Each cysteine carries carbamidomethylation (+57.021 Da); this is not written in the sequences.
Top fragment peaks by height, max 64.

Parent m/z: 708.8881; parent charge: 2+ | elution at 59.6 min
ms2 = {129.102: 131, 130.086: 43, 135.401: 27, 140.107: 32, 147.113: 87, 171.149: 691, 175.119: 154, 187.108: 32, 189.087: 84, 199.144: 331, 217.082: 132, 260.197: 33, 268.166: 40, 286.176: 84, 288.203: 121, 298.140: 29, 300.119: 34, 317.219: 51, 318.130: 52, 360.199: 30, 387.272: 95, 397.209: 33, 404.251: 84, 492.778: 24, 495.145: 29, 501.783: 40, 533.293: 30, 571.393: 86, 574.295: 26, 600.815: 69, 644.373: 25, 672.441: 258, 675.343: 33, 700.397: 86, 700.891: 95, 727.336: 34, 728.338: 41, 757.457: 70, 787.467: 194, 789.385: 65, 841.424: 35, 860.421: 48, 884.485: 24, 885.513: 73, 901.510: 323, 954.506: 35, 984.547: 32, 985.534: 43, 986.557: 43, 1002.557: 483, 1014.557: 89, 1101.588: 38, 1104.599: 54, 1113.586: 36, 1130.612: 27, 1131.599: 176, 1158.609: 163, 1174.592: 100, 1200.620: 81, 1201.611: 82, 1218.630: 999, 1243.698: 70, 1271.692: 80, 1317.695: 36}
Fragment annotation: 175.119 y1, 288.203 y2, 387.272 y3, 571.393 y4, 672.441 y5, 787.467 y6, 901.510 y7, 1002.557 y8, 501.783 y8++, 1131.599 y9, 1218.630 y10, 1317.695 y11, 199.144 b2, 286.176 b3, 884.485 y7-NH3, 984.547 y8-H2O, 985.534 y8-NH3, 492.778 y8-H2O++, 1113.586 y9-H2O, 1200.620 y10-H2O, 1201.611 y10-NH3, 600.815 y10-H2O++, 268.166 b3-H2O, 397.209 b4-H2O, 171.149 a2, 187.108 internal VS, 189.087 internal SE-CO, 217.082 internal SE, 300.119 internal SET-H2O, 318.130 internal SET
First choice: VVSETNDTK(prop)VLR, probability 0.90
Error: -0.3 ppm | Cleavages seen: 11 of 11 | From protein: Keratin, type I cytoskeletal 18 (KRT18, P05783) | Location: 418-429

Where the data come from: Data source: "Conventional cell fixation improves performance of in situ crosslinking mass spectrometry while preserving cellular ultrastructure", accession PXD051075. Organisms in this study: Escherichia coli and Homo sapiens. Sample details: strain: A549; material: cells; treatment: no fixation; dose: 1 mM labeling reagent; time: 30 min labeling; medium: Ham's F-12K with 10% FBS. The protein sample was treated with trypsin for digestion. Fragmentation was carried out by HCD, with Orbitrap Eclipse as the instrument.